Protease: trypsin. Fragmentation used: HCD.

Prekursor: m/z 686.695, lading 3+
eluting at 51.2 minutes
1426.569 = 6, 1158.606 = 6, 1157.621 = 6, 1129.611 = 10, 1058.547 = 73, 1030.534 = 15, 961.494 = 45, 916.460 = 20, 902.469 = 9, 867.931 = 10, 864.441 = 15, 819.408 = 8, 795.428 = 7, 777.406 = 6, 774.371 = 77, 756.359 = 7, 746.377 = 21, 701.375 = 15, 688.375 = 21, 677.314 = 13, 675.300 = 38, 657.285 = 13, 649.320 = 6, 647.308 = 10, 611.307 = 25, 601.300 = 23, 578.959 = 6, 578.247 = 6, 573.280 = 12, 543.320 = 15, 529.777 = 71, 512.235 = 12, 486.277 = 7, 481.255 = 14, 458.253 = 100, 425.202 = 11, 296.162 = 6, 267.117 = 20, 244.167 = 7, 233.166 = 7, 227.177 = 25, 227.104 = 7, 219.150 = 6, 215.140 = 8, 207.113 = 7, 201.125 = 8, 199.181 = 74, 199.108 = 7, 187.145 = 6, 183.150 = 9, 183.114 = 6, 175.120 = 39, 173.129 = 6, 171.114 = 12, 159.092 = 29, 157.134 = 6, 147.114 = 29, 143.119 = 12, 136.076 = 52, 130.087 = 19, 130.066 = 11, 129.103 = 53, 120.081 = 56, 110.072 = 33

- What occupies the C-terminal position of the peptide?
  R, that is, arginine.

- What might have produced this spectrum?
  LLPPTESYVPPYKDPWR
Assignment confidence: 99%

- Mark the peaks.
  imm(Y)	136.08
imm(W)	159.09
int(PT-CO)	171.11
y(1)	175.12
int(PT)	199.11
a(2)	199.18
b(2)	227.18
int(PPT)	296.16
int(PPTE)	425.20
y(3)	458.25
y(7)++	481.26
int(PPYK)	486.28
int(PPTES)	512.24
y(8)++	529.78
y(4)	573.28
int(PTESY)	578.25
y(14)+++	578.96
int(PPYKD)	601.30
y(15)+++	611.31
int(PPTESY)	675.30
int(PTESYV)	677.31
y(5)	701.38
y(13)++	819.41
y(6)	864.44
y(14)++	867.93
y(15)++	916.46
y(7)	961.49
y(8)	1058.55
y(9)	1157.62